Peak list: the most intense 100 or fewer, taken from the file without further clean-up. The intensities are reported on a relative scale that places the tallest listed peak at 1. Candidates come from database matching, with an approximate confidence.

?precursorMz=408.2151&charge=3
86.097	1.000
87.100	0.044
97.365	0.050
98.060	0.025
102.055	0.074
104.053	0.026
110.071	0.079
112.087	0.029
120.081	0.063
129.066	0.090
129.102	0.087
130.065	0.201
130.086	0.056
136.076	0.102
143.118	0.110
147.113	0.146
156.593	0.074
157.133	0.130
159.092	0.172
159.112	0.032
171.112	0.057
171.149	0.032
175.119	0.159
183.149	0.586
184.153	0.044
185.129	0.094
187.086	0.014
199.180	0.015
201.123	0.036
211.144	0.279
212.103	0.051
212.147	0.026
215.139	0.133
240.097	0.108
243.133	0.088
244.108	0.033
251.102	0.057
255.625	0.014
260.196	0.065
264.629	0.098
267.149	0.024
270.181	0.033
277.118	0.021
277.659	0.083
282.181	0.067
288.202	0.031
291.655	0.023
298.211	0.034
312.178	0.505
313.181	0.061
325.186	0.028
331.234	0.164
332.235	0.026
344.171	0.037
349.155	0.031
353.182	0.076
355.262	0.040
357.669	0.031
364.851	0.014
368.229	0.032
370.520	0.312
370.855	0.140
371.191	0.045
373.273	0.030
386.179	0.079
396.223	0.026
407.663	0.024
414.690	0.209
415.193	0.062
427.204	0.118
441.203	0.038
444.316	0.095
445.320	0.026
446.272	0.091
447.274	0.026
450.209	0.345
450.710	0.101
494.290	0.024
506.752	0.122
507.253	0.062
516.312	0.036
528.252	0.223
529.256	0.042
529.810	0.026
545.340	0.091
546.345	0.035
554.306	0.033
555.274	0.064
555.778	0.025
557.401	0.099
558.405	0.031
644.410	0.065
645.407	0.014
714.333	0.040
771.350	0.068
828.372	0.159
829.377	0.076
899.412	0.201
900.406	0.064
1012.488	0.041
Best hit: LPLAGGWTDHR
Probability correct: 0.99
PTMs: none; Formula: C55H83N17O15; Calculated mass: 1221.6255 Da; Error: -1.6 ppm; Cleavages seen: 10 of 10; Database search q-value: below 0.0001; Protein match: Iron-sulfur cluster binding protein (Pden_2925, A1B665); Protein positions: 439-449; Taxon: Paracoccus denitrificans; Residues whose order the peaks leave open: none
Matched peaks: 86.097 imm. L/I; 87.100 imm. L/I M+1; 110.071 imm. H; 112.087 imm. R-NH3; 129.066 internal AG; 156.593 y2^2; 157.133 internal LA-CO; 159.092 imm. W; 175.119 y1; 183.149 a2; 184.153 a2 M+1; 185.129 internal LA; 211.144 b2; 212.147 b2 M+1; 244.108 internal GW; 255.625 y4-H2O^2; 264.629 y4^2; 282.181 internal PLA; 312.178 y2; 313.181 y2 M+1; 349.155 y5-NH3^2; 357.669 y5^2; 370.520 y10^3; 370.855 y10^3 M+1; 386.179 y6^2; 396.223 internal PLAGG; 414.690 y7^2; 415.193 y7^2 M+1; 427.204 y3; 441.203 y8-H2O^2; 450.209 y8^2; 450.710 y8^2 M+1; 506.752 y9^2; 507.253 y9^2 M+1; 528.252 y4; 529.256 y4 M+1; 555.274 y10^2; 555.778 y10^2 M+1; 714.333 y5; 771.350 y6; 828.372 y7; 829.377 y7 M+1; 899.412 y8; 1012.488 y9
Further peaks fit a co-eluting peptide: EQLLALK, charge 2, m/z 407.75; its peaks: 147.113 y1; 260.196 y2; 331.234 y3; 371.191 b3; 444.316 y4; 557.401 y5

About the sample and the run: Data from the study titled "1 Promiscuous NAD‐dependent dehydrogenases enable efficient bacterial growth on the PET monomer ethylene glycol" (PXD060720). Sampled organism(s): Paracoccus denitrificans SD1. Sample conditions: material: cells. The protease here was trypsin. MS instrument: Orbitrap Exploris 480 | fragmentation: HCD.